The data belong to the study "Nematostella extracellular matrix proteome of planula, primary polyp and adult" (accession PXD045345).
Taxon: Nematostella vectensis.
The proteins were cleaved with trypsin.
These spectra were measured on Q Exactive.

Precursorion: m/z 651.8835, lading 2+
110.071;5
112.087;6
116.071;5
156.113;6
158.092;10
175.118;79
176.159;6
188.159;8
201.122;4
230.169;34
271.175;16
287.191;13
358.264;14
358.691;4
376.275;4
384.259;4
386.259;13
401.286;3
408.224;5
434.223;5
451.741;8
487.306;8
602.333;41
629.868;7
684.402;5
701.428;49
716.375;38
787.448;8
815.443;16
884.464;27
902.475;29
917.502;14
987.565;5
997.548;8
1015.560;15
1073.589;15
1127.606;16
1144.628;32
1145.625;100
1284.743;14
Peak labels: 112.087 immonium R-NH3 | 158.092 y1-NH3+ | 175.118 y1+ | 201.122 int(VT) | 230.169 intact tag | 271.175 y2-NH3+ | 287.191 b1+ | 358.264 a2+ | 384.259 y3-NH3+ | 386.259 b2+ | 401.286 y3+ | 487.306 b3+ | 602.333 b4+ | 684.402 y6-NH3+ | 701.428 y6+ | 716.375 b5+ | 787.448 a6+ | 815.443 b6+ | 884.464 b7-H2O+ | 902.475 b7+ | 917.502 y8+ | 987.565 a8+ | 997.548 b8-H2O+ | 1015.560 b8+
Top hit: (tmt)-GVTDNVSLLR [near certain]
Mods: a TMT 6/10/11-plex tag on the N-terminus
Molecular formula: C53[13C]4H100N15[15N]O18
Calculated mass: 1301.7506 Da
Intensity explained: 66%
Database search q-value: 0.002
Measured neutral mass: 1301.752 Da
Stretches of unproven order: none